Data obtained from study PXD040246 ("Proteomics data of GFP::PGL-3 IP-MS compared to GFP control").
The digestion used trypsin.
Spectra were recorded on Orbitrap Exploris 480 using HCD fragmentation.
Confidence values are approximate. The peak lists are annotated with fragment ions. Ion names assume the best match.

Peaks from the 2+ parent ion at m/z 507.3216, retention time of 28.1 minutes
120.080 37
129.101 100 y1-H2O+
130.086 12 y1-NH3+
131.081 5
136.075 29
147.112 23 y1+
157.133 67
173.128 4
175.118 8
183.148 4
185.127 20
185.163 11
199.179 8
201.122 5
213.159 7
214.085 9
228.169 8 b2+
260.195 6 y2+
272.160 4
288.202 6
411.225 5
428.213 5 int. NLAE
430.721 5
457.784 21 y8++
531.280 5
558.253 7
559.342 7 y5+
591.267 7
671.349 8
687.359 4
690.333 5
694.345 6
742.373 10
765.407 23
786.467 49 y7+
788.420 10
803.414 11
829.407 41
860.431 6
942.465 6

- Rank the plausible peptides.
  VKNLAEVLK
Confidence: 99%

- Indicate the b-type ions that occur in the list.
  b2.

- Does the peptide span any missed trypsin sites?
  Missed sites: 1, after K2.